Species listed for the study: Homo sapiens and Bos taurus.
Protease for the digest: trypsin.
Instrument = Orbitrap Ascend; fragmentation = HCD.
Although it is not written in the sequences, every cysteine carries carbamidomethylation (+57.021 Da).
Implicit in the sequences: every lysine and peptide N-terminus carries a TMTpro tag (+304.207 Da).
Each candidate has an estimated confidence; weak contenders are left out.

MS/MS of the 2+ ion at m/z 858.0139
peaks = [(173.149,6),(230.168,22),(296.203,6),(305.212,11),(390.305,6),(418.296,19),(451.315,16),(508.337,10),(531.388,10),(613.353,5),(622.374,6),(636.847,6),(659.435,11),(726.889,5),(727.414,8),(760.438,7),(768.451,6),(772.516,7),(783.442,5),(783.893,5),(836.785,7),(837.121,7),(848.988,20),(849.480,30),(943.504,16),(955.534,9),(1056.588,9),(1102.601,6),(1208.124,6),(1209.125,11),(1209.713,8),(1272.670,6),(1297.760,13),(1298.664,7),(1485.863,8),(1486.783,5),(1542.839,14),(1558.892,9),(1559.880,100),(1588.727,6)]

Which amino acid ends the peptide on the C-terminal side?
K, lysine.

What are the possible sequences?
LLQISSFNGK
Probability: 0.99

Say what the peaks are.
m/z 305.212: intact tag
m/z 390.305: a1
m/z 418.296: b1
m/z 451.315: y1
m/z 508.337: y2
m/z 622.374: y3
m/z 659.435: b3
m/z 772.516: b4
m/z 943.504: y6
m/z 1056.588: y7

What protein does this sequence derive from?
Ubiquitin carboxyl-terminal hydrolase 9X (USP9X, Q93008, Homo sapiens), residues 342 to 351 (other genes whose proteins hold it: 5).

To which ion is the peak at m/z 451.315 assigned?
The ion at m/z 451.315 is y1, corresponding to the last residue (K), charge 1+.

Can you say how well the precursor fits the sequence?
Theoretical m/z 858.0210; mass error -8.3 ppm.